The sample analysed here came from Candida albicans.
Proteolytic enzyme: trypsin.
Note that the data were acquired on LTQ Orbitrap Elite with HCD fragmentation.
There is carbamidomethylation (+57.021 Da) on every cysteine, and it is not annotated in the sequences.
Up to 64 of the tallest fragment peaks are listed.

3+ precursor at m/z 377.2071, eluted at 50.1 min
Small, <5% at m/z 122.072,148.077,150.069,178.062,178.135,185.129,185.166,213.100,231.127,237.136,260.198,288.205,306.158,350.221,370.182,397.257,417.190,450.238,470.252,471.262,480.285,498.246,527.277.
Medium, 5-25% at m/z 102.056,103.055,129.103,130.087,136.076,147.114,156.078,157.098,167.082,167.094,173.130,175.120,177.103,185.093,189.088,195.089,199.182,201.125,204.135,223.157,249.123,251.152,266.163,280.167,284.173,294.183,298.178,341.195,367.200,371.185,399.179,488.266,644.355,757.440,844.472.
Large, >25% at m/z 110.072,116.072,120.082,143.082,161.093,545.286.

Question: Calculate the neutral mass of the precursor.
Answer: The value is 1128.599 Da, the product of (m/z − 1.00728) and 3.

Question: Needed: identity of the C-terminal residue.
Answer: Lysine, symbol K.

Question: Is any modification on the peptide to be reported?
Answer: None to report.

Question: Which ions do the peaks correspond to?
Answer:
mz,ion
147.114,y1 +K
284.173,y2 +H
341.195,y3 +G
488.266,y4 +F
545.286,y5 +G
644.355,y6 +V
757.440,y7 +L
844.472,y8 +S
471.262,y9^2 +P
189.088,b2 +ST
129.103,y1-H2O
130.087,y1-NH3
266.163,y2-H2O
470.252,y4-H2O
161.093,a2
157.098,internal VG
167.082,internal PS-H2O
167.094,internal GH-CO
173.130,internal SL-CO
185.093,internal PS
195.089,internal GH
201.125,internal SL
280.167,internal PSL-H2O
298.178,internal PSL
399.179,internal GFGH
110.072,Imm-H
120.082,Imm-F

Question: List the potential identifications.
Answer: STPSLVGFGHK
Assignment confidence: confident

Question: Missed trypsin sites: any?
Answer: None were missed.

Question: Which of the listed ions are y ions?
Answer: y1, y2, y3, y4, y5, y6, y7, y8 and y9.

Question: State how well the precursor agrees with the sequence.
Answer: Calculated m/z: 377.2049; error: +5.9 ppm.